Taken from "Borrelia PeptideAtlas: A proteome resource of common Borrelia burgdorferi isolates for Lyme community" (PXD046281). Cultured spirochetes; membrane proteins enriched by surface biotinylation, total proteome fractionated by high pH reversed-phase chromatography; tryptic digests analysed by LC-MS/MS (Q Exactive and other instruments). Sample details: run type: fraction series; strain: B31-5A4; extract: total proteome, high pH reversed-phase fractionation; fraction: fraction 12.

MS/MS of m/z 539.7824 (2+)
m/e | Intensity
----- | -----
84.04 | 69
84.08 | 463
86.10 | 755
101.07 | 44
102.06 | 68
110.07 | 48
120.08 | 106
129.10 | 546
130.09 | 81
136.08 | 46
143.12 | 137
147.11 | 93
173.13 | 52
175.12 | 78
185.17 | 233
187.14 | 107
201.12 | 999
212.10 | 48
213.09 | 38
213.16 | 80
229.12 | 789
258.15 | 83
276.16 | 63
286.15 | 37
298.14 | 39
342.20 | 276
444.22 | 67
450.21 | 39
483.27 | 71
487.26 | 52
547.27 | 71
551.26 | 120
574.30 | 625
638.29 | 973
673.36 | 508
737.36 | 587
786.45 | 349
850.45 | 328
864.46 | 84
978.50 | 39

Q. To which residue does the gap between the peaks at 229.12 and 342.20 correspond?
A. gap=113.08; residue=leucine or isoleucine (L/I); residue mass=113.08

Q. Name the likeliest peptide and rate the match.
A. DILVSTM[+15.9949]QR
Reliability: 99%

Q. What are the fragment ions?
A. y1+ (175.12), y3+ (450.21), y4+ (551.26), y5+ (638.29), y6+ (737.36), y7+ (850.45), b2+ (229.12), b3+ (342.20), y2-NH3+ (286.15), y4-CH4SO+ (487.26), y5-CH4SO+ (574.30), y6-CH4SO+ (673.36), y7-CH4SO+ (786.45), a2+ (201.12), int(LV-CO) (185.17), int(LV) (213.16), Imm-Q-NH3 (84.04), Imm-L/I (86.10), Imm-Q (101.07)

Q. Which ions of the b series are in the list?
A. b2 and b3.

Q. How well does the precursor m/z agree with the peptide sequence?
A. m/z calculated: 539.7817. Resulting error: +1.3 ppm.

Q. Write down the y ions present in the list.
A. y1, y3, y4, y5, y6 and y7.